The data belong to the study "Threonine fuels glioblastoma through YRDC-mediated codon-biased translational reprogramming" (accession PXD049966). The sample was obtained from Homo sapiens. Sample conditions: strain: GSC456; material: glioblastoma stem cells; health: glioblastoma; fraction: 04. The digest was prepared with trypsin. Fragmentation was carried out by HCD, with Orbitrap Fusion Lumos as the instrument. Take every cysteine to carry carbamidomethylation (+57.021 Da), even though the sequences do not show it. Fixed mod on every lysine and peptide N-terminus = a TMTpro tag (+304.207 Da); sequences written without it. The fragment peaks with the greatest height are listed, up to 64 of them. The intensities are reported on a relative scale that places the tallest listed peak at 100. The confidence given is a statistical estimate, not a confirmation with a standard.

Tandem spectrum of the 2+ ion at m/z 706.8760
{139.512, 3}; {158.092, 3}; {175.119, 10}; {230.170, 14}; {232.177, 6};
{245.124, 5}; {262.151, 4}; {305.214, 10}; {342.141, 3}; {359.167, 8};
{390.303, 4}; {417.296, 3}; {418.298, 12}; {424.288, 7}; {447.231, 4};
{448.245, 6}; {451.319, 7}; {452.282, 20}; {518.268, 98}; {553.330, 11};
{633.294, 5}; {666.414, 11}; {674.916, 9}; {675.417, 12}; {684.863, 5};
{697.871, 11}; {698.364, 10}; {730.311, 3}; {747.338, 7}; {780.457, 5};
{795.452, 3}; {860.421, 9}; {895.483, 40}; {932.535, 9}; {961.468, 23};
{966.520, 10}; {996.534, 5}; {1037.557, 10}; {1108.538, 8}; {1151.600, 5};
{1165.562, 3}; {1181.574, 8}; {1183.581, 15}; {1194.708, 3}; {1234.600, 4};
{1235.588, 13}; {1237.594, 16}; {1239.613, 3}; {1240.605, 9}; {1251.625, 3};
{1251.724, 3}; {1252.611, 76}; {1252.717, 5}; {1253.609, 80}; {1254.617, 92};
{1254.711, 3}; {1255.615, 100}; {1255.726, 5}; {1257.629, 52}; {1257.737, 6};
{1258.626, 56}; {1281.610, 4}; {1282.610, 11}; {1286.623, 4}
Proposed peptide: FTLNDAANSR
Posterior probability: 0.99
Modified residues: only the fixed ones
Monoisotopic mass: 1411.7380 Da
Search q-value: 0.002
Protein: Leucine-rich PPR motif-containing protein, mitochondrial (LRPPRC, P42704)
Protein positions: 1100-1109
Organism: Homo sapiens
Order not shown by the fragments: none
Fragment annotation: y1-17 158.092; y1 175.119; y2-17 245.124; y2 262.151; cleaved tag 305.214; y3-17 359.167; a1 424.288; y4 447.231; b1 452.282; y5 518.268; b2 553.330; y6 633.294; b3 666.414; p-18^2 697.871; p-17^2 698.364; y7-17 730.311; y7 747.338; b4 780.457; y8 860.421; b5 895.483; y9 961.468; b6 966.520; b7 1037.557; b8 1151.600